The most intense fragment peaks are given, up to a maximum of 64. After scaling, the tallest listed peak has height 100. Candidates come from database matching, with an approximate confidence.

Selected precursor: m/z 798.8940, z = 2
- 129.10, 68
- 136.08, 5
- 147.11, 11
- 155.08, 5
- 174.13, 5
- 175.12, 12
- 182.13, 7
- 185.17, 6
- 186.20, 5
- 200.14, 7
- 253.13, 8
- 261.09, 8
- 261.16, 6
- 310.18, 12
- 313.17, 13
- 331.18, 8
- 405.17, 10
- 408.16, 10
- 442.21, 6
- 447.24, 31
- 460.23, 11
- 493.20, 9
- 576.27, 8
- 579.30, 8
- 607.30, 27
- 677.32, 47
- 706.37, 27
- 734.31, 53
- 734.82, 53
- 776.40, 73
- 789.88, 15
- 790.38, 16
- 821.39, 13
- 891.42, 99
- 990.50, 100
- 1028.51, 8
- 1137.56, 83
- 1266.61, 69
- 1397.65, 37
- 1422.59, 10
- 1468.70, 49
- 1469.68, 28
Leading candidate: KAMEFVDVTESNAR 0.99
Modifications: none
Elemental formula: C67H109N19O24S
Calculated mass: 1595.7614 Da
Backbone bonds with an ion: 11 of 13
From protein: Glutamine amidotransferase-like class 1 domain-containing protein 1 (GATD1, Q8NB37)
Residues: 49-62
Observed mass: 1595.773 Da
Order not fixed by the main ion series: S11-A13
Peak annotations:
- 129.10, 68 = none
- 136.08, 5 = none
- 147.11, 11 = none
- 155.08, 5 = none
- 174.13, 5 = none
- 175.12, 12 = y1
- 182.13, 7 = b2-H2O
- 185.17, 6 = none
- 186.20, 5 = none
- 200.14, 7 = b2
- 253.13, 8 = none
- 261.09, 8 = internal ME
- 261.16, 6 = none
- 310.18, 12 = none
- 313.17, 13 = b3-H2O
- 331.18, 8 = b3
- 405.17, 10 = none
- 408.16, 10 = internal MEF
- 442.21, 6 = none
- 447.24, 31 = y4
- 460.23, 11 = b4
- 493.20, 9 = none
- 576.27, 8 = y5
- 579.30, 8 = a5
- 607.30, 27 = b5
- 677.32, 47 = y6
- 706.37, 27 = b6
- 734.31, 53 = none
- 734.82, 53 = none
- 776.40, 73 = y7
- 789.88, 15 = none
- 790.38, 16 = p-NH3²⁺
- 821.39, 13 = b7
- 891.42, 99 = y8
- 990.50, 100 = y9
- 1028.51, 8 = none
- 1137.56, 83 = y10
- 1266.61, 69 = y11
- 1397.65, 37 = y12
- 1422.59, 10 = none
- 1468.70, 49 = y13
- 1469.68, 28 = none

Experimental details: Material from Homo sapiens was analysed. The fragmentation method was HCD.